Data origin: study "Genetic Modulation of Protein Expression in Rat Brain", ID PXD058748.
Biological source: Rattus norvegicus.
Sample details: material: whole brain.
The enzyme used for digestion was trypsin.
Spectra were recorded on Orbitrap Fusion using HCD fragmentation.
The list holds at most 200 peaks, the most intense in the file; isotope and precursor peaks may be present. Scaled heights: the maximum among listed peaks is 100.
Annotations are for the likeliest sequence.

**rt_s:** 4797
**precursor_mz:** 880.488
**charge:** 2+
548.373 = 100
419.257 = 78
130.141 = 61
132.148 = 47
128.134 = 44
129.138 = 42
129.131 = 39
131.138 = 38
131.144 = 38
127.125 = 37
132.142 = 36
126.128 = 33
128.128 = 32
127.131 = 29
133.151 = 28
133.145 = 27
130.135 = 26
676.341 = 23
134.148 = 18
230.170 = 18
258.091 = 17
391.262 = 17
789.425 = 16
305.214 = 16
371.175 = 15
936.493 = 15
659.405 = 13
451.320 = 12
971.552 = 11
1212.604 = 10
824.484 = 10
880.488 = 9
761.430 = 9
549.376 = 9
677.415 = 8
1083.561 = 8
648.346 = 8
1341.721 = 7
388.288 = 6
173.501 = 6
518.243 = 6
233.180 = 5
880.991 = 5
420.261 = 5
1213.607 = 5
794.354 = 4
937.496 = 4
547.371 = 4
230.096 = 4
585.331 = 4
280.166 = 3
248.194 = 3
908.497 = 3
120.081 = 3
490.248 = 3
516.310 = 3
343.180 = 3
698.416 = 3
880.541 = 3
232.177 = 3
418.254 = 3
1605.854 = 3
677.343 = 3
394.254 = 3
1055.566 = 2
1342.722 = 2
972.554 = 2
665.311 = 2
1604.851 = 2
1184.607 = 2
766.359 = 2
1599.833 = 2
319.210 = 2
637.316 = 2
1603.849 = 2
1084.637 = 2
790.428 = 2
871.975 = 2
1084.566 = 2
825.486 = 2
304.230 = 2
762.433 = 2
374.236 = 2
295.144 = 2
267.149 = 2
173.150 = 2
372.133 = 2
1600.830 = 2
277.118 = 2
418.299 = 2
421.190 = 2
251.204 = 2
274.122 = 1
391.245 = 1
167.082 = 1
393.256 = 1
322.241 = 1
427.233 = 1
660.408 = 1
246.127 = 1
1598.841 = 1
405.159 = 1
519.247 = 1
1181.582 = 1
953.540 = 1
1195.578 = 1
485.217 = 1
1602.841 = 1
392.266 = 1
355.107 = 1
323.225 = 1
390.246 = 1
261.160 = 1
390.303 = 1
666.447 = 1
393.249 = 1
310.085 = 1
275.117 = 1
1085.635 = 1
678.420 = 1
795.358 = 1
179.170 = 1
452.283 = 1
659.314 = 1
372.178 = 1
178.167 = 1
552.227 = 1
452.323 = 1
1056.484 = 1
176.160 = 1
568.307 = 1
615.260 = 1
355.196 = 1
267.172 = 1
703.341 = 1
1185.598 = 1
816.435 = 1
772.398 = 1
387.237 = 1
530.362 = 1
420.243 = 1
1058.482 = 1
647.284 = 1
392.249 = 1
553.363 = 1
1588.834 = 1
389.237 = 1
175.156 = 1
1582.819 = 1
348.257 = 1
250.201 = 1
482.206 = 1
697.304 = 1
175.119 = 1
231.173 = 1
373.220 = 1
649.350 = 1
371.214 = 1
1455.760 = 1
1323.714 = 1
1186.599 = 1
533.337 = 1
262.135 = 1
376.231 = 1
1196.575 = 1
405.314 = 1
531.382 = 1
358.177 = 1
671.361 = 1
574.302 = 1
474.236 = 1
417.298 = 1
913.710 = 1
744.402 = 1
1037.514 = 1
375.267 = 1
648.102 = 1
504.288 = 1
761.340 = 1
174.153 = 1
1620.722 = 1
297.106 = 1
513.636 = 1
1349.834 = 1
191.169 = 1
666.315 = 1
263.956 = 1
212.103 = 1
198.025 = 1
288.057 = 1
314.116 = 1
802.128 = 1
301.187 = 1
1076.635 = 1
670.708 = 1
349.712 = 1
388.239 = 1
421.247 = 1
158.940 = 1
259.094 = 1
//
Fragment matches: y1 +K(tmtpro) at 451.32, y2 +P at 548.37, y3 +E at 677.42, y4 +F at 824.48, y5 +F at 971.55, y6 +I at 1084.64, y8 +PC(cam) at 1341.72, y8++ at 671.36, b1 +(tmtpro)-N at 419.26, b2 +P at 516.31, b3 +C(cam) at 676.34, b4 +I at 789.43, b5 +F at 936.49, b6 +F at 1083.56, b7 +E at 1212.60, y2-H2O at 530.36, y3-H2O at 659.41, y5-H2O at 953.54, y8-H2O at 1323.71, b3-NH3 at 659.31, b4-NH3 at 772.40, b7-NH3 at 1195.58, a1 at 391.26, a3 at 648.35, a4 at 761.43, a5 at 908.50, a6 at 1055.57, a7 at 1184.61, precursor-NH3++ at 871.98, precursor++ at 880.49, internal PC(cam)-CO at 230.10, internal C(cam)I-CO at 246.13, internal PC(cam) at 258.09, internal IF at 261.16, internal FF-CO at 267.15, internal C(cam)I at 274.12, internal FE at 277.12, internal FF at 295.14, internal PC(cam)I at 371.18, internal C(cam)IF at 421.19, internal PC(cam)IF at 518.24, internal PC(cam)IFF at 665.31, internal PC(cam)IFFE at 794.35, immonium F at 120.08, whole tag at 305.21, reporter at 126.13, reporter at 127.13, reporter at 127.13, reporter at 128.13, reporter at 128.13, reporter at 129.13, reporter at 129.14, reporter at 130.14, reporter at 130.14, reporter at 131.14, reporter at 131.14, reporter at 132.14, reporter at 132.15, reporter at 133.15, reporter at 133.15, reporter at 134.15, internal PC(cam) 13C at 259.09, internal PC(cam)I 13C at 372.18, a1 13C at 392.27, b1 13C at 420.26, y1 13C at 452.32, internal PC(cam)IF 13C at 519.25, y2 13C at 549.38, a3 13C at 649.35, y3-H2O 13C at 660.41, internal PC(cam)IFF 13C at 666.32, b3 13C at 677.34, y3 13C at 678.42, a4 13C at 762.43, b4 13C at 790.43, internal PC(cam)IFFE 13C at 795.36, y4 13C at 825.49, precursor++ 13C at 880.99, b5 13C at 937.50, y5 13C at 972.55, b6 13C at 1084.57, y6 13C at 1085.64, b7-NH3 13C at 1196.58, b7 13C at 1213.61, y8 13C at 1342.72
Candidate peptides: {"(tmtpro)-NPC(cam)IFFEPK(tmtpro)": "99%"}
Calculated mass: 1758.9624 Da
Bonds covered: 8 of 8
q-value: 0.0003